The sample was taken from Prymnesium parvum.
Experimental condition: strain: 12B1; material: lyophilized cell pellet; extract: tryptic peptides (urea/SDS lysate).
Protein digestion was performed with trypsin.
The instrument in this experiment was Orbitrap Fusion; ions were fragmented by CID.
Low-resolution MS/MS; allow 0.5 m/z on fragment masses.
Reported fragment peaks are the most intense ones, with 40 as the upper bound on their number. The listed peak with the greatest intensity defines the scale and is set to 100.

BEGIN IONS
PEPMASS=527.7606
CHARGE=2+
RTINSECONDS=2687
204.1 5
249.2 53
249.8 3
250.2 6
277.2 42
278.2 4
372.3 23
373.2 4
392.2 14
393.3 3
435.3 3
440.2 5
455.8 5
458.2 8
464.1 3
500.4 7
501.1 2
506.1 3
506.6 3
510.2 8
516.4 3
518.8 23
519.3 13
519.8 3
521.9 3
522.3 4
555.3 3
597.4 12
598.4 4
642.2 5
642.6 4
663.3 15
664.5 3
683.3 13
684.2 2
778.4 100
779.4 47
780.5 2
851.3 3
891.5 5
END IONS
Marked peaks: y(2) +GK 204.1 | y(4) +PA 372.3 | y(5) +Q 500.4 | y(6) +Y 663.3 | y(7) +D 778.4 | b(2) +YL 277.2 | b(3) +D 392.2 | b(4) +Y 555.3 | b(5) +Q 683.3 | b(7) +PA 851.3 | a(2) 249.2 | prec-H2O++ 518.8 | y(4) isotope 373.2 | b(3) isotope 393.3 | y(6) isotope 664.5 | b(5) isotope 684.2 | y(7) isotope 779.4
Sequences that fit:
  YLDYQPAGK (0.99)
PTMs: none
Mass error: -6.1 ppm
Share of listed intensity explained: 76%
Bond coverage: 5 of 8
Protein match: Thioredoxin-like fold domain-containing protein (AB1Y20_015803, A0AB34JYT0)
Residues: 55-63
Measured neutral mass: 1053.507 Da
Order taken from the database: Y1-L2, P6-A7, G8-K9